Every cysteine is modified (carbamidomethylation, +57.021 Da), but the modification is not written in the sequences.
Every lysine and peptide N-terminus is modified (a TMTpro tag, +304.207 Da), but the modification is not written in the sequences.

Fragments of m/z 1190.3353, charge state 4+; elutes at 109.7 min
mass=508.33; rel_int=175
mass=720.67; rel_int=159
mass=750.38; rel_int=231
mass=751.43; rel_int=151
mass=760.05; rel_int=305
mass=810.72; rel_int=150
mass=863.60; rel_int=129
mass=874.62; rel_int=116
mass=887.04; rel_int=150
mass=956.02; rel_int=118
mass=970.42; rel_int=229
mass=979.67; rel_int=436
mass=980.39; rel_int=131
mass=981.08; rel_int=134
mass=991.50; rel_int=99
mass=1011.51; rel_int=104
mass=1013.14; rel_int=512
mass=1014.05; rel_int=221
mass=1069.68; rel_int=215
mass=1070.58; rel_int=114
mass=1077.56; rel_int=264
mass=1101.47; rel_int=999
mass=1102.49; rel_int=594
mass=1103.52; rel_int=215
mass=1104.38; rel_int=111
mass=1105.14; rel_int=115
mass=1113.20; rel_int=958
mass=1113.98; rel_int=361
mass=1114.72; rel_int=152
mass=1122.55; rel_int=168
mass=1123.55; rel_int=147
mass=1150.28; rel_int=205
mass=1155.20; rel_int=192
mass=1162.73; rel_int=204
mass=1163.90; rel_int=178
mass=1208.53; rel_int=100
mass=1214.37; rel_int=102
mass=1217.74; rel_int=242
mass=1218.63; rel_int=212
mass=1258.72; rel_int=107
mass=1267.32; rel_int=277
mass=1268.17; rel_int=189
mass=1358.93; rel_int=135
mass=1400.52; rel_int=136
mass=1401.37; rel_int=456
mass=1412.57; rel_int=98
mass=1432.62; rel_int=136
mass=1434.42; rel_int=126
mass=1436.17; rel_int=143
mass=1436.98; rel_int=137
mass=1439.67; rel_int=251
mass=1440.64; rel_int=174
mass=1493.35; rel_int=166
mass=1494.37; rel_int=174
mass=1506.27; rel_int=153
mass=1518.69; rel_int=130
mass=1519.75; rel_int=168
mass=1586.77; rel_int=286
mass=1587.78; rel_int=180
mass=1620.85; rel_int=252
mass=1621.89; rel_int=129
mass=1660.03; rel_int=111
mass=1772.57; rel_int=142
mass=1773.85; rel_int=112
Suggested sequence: VDSSNYMPQIFWNAGCQMVSLNYQTPDLAMQLNQGK selected as M+1 - 80%
Observed mass: 4757.312 Da (M+1 peak)
Peak identities:
mass=508.33; rel_int=175; label=y2
mass=720.67; rel_int=159; label=unknown
mass=750.38; rel_int=231; label=y4
mass=751.43; rel_int=151; label=unknown
mass=760.05; rel_int=305; label=y11^2
mass=810.72; rel_int=150; label=unknown
mass=863.60; rel_int=129; label=y5
mass=874.62; rel_int=116; label=y13^2
mass=887.04; rel_int=150; label=unknown
mass=956.02; rel_int=118; label=y14^2
mass=970.42; rel_int=229; label=b6
mass=979.67; rel_int=436; label=b14^2
mass=980.39; rel_int=131; label=unknown
mass=981.08; rel_int=134; label=unknown
mass=991.50; rel_int=99; label=y6
mass=1011.51; rel_int=104; label=unknown
mass=1013.14; rel_int=512; label=y15^2
mass=1014.05; rel_int=221; label=unknown
mass=1069.68; rel_int=215; label=y16^2
mass=1070.58; rel_int=114; label=unknown
mass=1077.56; rel_int=264; label=unknown
mass=1101.47; rel_int=999; label=b7
mass=1102.49; rel_int=594; label=b7 13C
mass=1103.52; rel_int=215; label=unknown
mass=1104.38; rel_int=111; label=unknown
mass=1105.14; rel_int=115; label=unknown
mass=1113.20; rel_int=958; label=y17^2
mass=1113.98; rel_int=361; label=unknown
mass=1114.72; rel_int=152; label=unknown
mass=1122.55; rel_int=168; label=y7
mass=1123.55; rel_int=147; label=y7 13C
mass=1150.28; rel_int=205; label=unknown
mass=1155.20; rel_int=192; label=unknown
mass=1162.73; rel_int=204; label=y18^2
mass=1163.90; rel_int=178; label=unknown
mass=1208.53; rel_int=100; label=b18-H2O^2
mass=1214.37; rel_int=102; label=unknown
mass=1217.74; rel_int=242; label=b18^2
mass=1218.63; rel_int=212; label=unknown
mass=1258.72; rel_int=107; label=unknown
mass=1267.32; rel_int=277; label=b19^2
mass=1268.17; rel_int=189; label=unknown
mass=1358.93; rel_int=135; label=unknown
mass=1400.52; rel_int=136; label=y22^2
mass=1401.37; rel_int=456; label=unknown
mass=1412.57; rel_int=98; label=unknown
mass=1432.62; rel_int=136; label=unknown
mass=1434.42; rel_int=126; label=unknown
mass=1436.17; rel_int=143; label=y23^2
mass=1436.98; rel_int=137; label=unknown
mass=1439.67; rel_int=251; label=b10
mass=1440.64; rel_int=174; label=b10 13C
mass=1493.35; rel_int=166; label=y24^2
mass=1494.37; rel_int=174; label=unknown
mass=1506.27; rel_int=153; label=unknown
mass=1518.69; rel_int=130; label=y11
mass=1519.75; rel_int=168; label=unknown
mass=1586.77; rel_int=286; label=b11
mass=1587.78; rel_int=180; label=b11 13C
mass=1620.85; rel_int=252; label=unknown
mass=1621.89; rel_int=129; label=unknown
mass=1660.03; rel_int=111; label=y26^2 or b26-H2O^2
mass=1772.57; rel_int=142; label=unknown
mass=1773.85; rel_int=112; label=b28-H2O^2

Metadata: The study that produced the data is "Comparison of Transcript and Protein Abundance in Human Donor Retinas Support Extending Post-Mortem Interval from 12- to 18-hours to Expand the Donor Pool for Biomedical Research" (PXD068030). Sample from Homo sapiens. Sample conditions: material: retina (macular punch inferior to fovea); mixed in multiplex: post-mortem interval 12 h and 18 h, 7 donors; fraction: high pH fraction 34% acetonitrile. Digestion enzyme: trypsin. The peptide ions were fragmented by CID; the mass spectrometer was Orbitrap Eclipse. Fragment tolerance: 0.5 m/z.